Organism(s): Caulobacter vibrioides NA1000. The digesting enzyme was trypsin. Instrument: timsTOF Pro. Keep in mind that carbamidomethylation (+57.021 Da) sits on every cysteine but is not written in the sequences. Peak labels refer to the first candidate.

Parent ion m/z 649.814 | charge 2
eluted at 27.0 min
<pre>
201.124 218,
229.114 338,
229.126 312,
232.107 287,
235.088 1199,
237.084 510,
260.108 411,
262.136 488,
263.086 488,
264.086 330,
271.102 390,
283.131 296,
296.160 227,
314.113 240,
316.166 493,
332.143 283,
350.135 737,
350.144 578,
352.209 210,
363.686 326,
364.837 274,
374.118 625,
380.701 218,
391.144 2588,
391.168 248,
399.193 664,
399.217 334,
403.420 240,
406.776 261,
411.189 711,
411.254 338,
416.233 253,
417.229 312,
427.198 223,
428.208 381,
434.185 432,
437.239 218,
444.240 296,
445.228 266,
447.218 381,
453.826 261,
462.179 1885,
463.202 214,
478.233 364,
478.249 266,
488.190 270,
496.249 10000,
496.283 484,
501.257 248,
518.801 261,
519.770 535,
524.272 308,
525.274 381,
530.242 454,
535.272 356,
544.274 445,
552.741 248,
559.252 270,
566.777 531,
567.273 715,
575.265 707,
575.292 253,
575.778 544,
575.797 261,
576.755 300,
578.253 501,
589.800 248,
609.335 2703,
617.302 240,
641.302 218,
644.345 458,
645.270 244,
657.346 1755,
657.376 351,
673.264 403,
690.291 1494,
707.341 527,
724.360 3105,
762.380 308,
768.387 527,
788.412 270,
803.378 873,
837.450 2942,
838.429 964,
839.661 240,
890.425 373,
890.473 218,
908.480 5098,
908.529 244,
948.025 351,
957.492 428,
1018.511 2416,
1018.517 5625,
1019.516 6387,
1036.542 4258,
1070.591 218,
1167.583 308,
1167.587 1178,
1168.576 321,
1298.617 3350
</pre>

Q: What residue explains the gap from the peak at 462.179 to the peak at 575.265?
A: The gap amounts to 113.086; the matching residue is leucine or isoleucine (L/I) at residue mass 113.084.

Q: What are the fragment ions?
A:
262.14,y2 +DK
399.19,y3 +H
496.25,y4 +P
609.34,y5 +I
724.36,y6 +D
837.45,y7 +L
908.48,y8 +A
1036.54,y9 +Q
1167.58,y10 +M
263.09,b2 +MM
391.14,b3 +Q
462.18,b4 +A
575.27,b5 +L
690.29,b6 +D
803.38,b7 +I
576.76,b10++ +PHD
478.23,y4-H2O
296.16,y5-H2O++
707.34,y6-NH3
890.47,y8-H2O
1018.52,y9-H2O
1019.52,y9-NH3
575.29,y10-H2O++
575.78,y10-NH3++
374.12,b3-NH3
673.26,b6-NH3
235.09,a2
434.19,a4
641.30,p-NH3++
1298.62,p
350.14,int PHD
575.80,y10-H2O++ 13C

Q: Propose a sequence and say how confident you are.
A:
- MMQALDIPHDK [0.99]

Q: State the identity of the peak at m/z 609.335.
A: The annotation at m/z 609.335 is y5, which stands for the last 5 residues (IPHDK), charge 1+.

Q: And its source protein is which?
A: 3-ketoacyl-CoA thiolase (CCNA_00075, A0A0H3C565), residues 335 to 345.

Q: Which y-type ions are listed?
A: y2, y3, y4, y5, y6, y7, y8, y9 and y10.